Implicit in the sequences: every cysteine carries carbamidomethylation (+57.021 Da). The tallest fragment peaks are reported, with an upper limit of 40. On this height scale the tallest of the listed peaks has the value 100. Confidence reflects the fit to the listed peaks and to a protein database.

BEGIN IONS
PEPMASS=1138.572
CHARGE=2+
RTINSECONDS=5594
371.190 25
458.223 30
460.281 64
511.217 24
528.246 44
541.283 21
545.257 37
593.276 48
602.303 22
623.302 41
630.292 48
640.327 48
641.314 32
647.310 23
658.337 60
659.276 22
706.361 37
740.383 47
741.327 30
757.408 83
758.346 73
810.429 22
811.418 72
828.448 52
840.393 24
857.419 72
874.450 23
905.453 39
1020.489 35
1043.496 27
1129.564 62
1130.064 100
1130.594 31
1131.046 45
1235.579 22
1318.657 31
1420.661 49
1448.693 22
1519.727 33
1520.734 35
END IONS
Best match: QLESSIVAMQSDLDEAVAELK [likely] or QLESSIVAM[Oxidation]QADLDEAVAELK [long shot]
Observed mass: 2275.129 Da
What each peak is (top candidate):
460.281 → y4+
874.450 → y8+
1448.693 → y13+
1519.727 → y14+
371.190 → b3+
458.223 → b4+
545.257 → b5+
658.337 → b6+
757.408 → b7+
828.448 → b8+
857.419 → y8-NH3+
640.327 → b6-H2O+
641.314 → b6-NH3+
740.383 → b7-NH3+
810.429 → b8-H2O+
811.418 → b8-NH3+
1129.564 → p-H2O++
1130.064 → p-NH3++
1520.734 → y14+ iso1

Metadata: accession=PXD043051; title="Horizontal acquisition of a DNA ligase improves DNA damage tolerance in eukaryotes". Taxonomy: Adineta vaga. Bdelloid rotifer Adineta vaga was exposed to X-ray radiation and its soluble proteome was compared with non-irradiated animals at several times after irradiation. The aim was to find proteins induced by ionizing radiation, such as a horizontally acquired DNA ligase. Recorded for this sample: material: whole animal soluble protein extract. Peptides were produced with trypsin as the protease. Spectrometer: timsTOF Pro.